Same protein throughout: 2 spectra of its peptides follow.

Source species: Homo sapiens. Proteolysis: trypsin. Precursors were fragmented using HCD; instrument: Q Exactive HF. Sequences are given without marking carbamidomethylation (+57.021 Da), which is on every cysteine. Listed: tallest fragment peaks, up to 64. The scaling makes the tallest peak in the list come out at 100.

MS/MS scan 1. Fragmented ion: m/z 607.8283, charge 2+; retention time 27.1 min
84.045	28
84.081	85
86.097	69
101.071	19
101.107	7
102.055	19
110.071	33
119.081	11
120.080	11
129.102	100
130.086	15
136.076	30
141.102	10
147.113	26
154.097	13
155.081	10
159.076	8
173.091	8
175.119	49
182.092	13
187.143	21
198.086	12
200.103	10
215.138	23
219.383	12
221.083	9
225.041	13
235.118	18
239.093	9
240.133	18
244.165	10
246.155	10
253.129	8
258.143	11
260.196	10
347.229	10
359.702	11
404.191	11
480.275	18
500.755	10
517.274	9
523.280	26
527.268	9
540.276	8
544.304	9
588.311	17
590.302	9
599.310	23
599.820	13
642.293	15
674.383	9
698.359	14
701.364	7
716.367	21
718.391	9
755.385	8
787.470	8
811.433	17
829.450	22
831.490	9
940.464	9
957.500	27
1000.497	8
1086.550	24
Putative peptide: KEQLQALNDR, 99%
Peak identities: {"y1": 175.12, "y3": 404.19, "y4": 517.27, "y5": 588.31, "y6": 716.37, "y7": 829.45, "y8": 957.50, "y9": 1086.55, "b2": 258.14, "y6-H2O": 698.36, "y7-H2O": 811.43, "b2-H2O": 240.13, "a1": 101.11, "parent-NH3^2": 599.31, "Imm-E-H2O": 84.05, "Imm-K-NH3": 84.08, "Imm-L/I": 86.10, "Imm-Q": 101.07, "Imm-E": 102.06}

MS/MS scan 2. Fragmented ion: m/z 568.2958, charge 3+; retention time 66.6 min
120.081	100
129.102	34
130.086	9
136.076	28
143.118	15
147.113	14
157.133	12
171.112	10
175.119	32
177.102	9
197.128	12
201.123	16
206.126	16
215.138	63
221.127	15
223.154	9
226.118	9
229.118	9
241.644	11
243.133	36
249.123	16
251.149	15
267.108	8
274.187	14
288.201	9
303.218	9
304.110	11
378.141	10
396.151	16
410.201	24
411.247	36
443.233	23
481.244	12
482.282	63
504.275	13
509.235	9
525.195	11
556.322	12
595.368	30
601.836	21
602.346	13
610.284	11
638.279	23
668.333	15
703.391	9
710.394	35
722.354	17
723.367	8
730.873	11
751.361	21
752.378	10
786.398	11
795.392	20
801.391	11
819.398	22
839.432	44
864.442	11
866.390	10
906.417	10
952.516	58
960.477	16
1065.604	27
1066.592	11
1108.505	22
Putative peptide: LEQ(+0.98)EHLLEDIAHVR, 98%
Peak identities: {"y1": 175.12, "y2": 274.19, "y3": 411.25, "y3^2": 206.13, "y4": 482.28, "y4^2": 241.64, "y5": 595.37, "y6": 710.39, "y7": 839.43, "y8": 952.52, "y9": 1065.60, "y10^2": 601.84, "y12^2": 730.87, "y13^2": 795.39, "b2": 243.13, "b5": 638.28, "b6": 751.36, "b7": 864.44, "b9": 1108.51, "y12-NH3^2": 722.35, "y13-H2O^2": 786.40, "a2": 215.14, "a5": 610.28, "a6": 723.37, "int. DI-CO": 201.12, "int. HL-CO": 223.15, "int. DI": 229.12, "int. HL": 251.15, "int. EH": 267.11, "int. Q(+0.98)EH-H2O": 378.14, "int. Q(+0.98)EH": 396.15, "int. Q(+0.98)EHL": 509.24, "int. EQ(+0.98)EH": 525.20}

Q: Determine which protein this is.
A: Neurofilament heavy polypeptide (NEFH, P12036).

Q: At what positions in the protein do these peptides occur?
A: KEQLQALNDR (98-107), LEQEHLLEDIAHVR (169-182).

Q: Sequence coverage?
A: Sequence coverage is 2% (24 of 1020 residues).